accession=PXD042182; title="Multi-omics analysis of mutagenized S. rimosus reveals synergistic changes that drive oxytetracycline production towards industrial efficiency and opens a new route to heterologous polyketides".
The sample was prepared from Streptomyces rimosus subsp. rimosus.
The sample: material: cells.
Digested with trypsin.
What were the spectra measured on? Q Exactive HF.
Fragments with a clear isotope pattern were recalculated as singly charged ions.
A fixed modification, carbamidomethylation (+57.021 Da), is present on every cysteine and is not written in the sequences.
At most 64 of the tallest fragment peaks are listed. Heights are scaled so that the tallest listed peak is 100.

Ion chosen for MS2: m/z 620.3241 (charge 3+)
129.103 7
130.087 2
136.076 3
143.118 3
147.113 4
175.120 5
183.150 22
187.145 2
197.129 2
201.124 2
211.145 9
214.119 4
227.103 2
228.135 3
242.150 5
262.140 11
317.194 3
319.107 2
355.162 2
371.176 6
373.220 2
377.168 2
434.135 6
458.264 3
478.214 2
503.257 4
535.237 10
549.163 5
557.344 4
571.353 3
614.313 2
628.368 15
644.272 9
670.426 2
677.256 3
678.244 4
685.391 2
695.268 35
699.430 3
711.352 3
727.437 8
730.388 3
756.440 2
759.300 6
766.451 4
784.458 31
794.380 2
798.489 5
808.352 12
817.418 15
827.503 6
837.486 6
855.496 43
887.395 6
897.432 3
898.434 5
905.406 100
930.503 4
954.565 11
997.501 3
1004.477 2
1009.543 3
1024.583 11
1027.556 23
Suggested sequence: KLTDLGVGAVPICGTDDK - very high
Theoretical neutral mass: 1857.9506 Da
Mass error: -0.1 ppm
Protein: Hypoxic response protein 1 (hrp1, A0ABY3YTF8)
Protein positions: 27-44
Taxon: Streptomyces rimosus
Precursor neutral mass: 1857.950 Da
Residues whose order the peaks leave open: K1-D4
Peak labels: 129.103 y1-H2O; 130.087 y1-NH3; 147.113 y1; 183.150 internal PI-CO; 197.129 internal VP; 211.145 internal PI; 214.119 internal GVG; 228.135 internal VGA; 262.140 y2; 319.107 internal CGT; 371.176 internal PIC; 377.168 y3; 434.135 internal CGTD; 458.264 b4; 478.214 y4; 535.237 y5; 571.353 b5; 628.368 b6; 644.272 internal PICGTD; 677.256 y6-H2O; 678.244 y6-NH3; 695.268 y6; 727.437 b7; 766.451 b8-H2O; 784.458 b8; 808.352 y7; 827.503 a9; 837.486 b9-H2O; 855.496 b9; 887.395 y8-H2O; 905.406 y8; 954.565 b10; 1004.477 y9